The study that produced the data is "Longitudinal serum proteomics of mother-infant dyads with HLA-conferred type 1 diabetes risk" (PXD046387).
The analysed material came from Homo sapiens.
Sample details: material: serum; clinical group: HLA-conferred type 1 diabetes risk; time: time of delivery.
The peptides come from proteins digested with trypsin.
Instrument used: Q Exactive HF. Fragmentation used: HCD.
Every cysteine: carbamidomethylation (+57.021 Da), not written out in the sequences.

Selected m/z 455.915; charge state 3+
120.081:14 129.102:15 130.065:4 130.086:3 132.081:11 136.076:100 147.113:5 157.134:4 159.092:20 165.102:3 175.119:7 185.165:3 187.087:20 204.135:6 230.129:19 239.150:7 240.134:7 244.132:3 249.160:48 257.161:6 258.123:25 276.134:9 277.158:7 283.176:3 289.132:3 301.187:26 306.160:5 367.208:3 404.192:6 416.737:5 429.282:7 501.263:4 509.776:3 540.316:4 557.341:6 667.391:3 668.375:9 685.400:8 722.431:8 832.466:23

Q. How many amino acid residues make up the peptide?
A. The peptide is 11 residues long.

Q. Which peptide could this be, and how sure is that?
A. YLAWFQQKPGK
Match probability: 99%
Runners-up: none

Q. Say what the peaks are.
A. imm. Y = 136.08, a2 = 249.16, y3 = 301.19, internal AW = 258.12, y7 = 832.47, imm. W = 159.09, internal AW-CO = 230.13, y1-H2O = 129.10, imm. F = 120.08, internal FQ = 276.13, y6-NH3 = 668.38, y6 = 685.40, b2 = 277.16, y4 = 429.28, y5 = 557.34, internal FQQ = 404.19, internal QK = 257.16, y2 = 204.14, y1 = 147.11, y7 2+ = 416.74, y5-NH3 = 540.32, y8-NH3 2+ = 501.26, y8 2+ = 509.78, y1-NH3 = 130.09, y3-H2O = 283.18

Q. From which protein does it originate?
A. Immunoglobulin kappa variable 1D-17 (IGKV1D-17, A0A075B6S4), residues 54 to 64 (not unique: other genes encoding it, 1).

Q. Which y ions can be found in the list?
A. y1, y2, y3, y4, y5, y6, y7 and y8.

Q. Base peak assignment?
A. Identity of m/z 136.076: imm. Y - the immonium ion of tyrosine.